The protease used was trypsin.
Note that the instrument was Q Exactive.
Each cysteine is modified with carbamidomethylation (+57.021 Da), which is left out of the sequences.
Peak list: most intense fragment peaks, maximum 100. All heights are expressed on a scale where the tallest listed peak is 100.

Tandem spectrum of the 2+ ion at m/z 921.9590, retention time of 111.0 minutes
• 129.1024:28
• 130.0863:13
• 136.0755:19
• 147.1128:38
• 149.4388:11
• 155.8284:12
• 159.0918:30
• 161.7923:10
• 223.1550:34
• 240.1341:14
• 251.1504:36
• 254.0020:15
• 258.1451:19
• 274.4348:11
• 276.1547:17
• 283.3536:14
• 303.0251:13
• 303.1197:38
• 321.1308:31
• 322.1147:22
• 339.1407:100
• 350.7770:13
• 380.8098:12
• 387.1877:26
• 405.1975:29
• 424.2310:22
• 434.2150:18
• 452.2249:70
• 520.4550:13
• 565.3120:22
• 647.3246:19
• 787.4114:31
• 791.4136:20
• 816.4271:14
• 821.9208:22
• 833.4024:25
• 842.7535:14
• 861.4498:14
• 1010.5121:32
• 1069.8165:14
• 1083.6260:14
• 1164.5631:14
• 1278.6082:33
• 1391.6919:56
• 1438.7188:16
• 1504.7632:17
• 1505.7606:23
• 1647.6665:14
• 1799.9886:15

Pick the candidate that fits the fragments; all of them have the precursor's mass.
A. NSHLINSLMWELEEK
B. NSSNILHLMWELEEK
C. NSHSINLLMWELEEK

Option A. Matches (b and y ions) = 14 for A, 7 for B and 9 for C.

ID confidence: near certain
Labelled peaks: y1-H2O+ (129.10), y1-NH3+ (130.09), y1+ (147.11), imm. W (159.09), internal-HL-CO (223.16), internal-HL (251.15), y2-H2O+ (258.15), y2+ (276.15), b3-H2O+ (321.13), b3-NH3+ (322.11), b3+ (339.14), y3-H2O+ (387.19), y3+ (405.20), a4+ (424.23), b4-H2O+ (434.22), b4+ (452.22), b5+ (565.31), y5+ (647.32), y6+ (833.40), b8-H2O+ (861.45), b9+ (1010.51), y9+ (1164.56), y10+ (1278.61), y11+ (1391.69), b12+ (1438.72), y12+ (1504.76), y12+ isotope (1505.76)